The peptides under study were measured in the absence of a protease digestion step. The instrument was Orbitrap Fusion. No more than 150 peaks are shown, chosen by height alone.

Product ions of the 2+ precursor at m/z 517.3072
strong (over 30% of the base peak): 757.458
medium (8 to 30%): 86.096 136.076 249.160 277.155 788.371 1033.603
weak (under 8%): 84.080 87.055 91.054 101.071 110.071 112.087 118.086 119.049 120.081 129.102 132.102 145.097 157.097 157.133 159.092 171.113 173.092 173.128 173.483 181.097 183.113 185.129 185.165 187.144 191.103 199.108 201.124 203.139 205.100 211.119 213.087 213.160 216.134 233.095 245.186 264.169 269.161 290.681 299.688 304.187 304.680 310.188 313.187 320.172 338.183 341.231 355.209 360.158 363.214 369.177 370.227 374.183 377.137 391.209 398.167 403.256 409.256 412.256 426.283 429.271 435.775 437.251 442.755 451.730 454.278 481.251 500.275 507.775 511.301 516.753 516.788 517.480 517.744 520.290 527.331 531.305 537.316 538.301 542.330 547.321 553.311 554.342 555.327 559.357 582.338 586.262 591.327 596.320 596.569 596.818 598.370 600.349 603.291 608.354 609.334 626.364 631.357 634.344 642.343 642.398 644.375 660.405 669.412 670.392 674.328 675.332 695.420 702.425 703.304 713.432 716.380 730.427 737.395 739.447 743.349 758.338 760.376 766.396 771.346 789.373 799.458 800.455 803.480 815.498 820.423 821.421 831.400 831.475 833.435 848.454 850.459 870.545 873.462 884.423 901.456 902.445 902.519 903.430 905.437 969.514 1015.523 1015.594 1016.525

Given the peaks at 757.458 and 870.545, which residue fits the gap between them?
Gap of 113.087 observed, consistent with residue mass 113.084 for leucine or isoleucine (L/I).

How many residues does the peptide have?
9 amino acid residues.

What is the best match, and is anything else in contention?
{"YLPTRVTAI": 0.99}

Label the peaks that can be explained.
mz,ion
86.096,Imm-L/I
112.087,Imm-R-17
132.102,y1
136.076,Imm-Y
145.097,internal TA-28
171.113,internal PT-28
173.092,internal TA
173.128,internal VT-28
181.097,internal PT-18
183.113,internal VT-18
185.129,y2-18
199.108,internal PT
201.124,internal VT
203.139,y2
249.160,a2
277.155,b2
304.187,y3
355.209,internal PTR
370.227,y7-18^2+
403.256,y4
435.775,y8^2+
442.755,b8-18^2+
454.278,internal PTRV
542.330,y5-17
555.327,internal PTRVT
559.357,y5
626.364,internal PTRVTA
631.357,b5
642.398,y6-18
660.405,y6
730.427,b6
739.447,y7-18
757.458,y7
803.480,a7
831.475,b7
870.545,y8
902.519,b8
1033.603,prec

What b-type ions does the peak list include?
b2, b5, b6, b7 and b8.

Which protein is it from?
Fatty acid synthase (FASN, P49327), residues 1047 to 1055.